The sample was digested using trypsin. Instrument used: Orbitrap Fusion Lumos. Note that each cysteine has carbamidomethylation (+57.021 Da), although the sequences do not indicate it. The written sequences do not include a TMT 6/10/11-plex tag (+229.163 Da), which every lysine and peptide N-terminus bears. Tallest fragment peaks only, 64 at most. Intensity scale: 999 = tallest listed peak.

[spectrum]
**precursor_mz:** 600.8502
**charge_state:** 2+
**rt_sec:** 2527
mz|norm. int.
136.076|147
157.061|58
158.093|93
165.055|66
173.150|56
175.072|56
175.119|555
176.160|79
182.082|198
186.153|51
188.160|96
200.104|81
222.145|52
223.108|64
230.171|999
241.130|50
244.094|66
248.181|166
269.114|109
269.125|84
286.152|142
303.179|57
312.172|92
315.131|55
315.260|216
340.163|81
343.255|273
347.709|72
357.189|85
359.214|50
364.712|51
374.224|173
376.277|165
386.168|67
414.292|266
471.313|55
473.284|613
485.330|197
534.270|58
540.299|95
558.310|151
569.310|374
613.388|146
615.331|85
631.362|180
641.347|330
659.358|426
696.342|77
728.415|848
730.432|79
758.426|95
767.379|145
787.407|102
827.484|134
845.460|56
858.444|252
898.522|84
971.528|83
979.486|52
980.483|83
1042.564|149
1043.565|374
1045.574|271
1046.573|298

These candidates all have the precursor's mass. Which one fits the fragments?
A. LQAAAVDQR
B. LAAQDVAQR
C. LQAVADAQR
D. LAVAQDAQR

LAAQDVAQR, choice B. Matched b and y fragment ions: 8 for A, 12 for B, 8 for C and 8 for D.

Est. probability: 99%
Interpreted peaks: 158.093 y1-NH3 | 175.119 y1 | 230.171 tag ion | 286.152 y2-NH3 | 303.179 y2 | 315.131 int AQD | 315.260 a1 | 343.255 b1 | 357.189 y3-NH3 | 386.168 int AAQD | 414.292 b2 | 473.284 y4 | 485.330 b3 | 613.388 b4 | 728.415 b5 | 787.407 y7 | 827.484 b6 | 858.444 y8 | 898.522 b7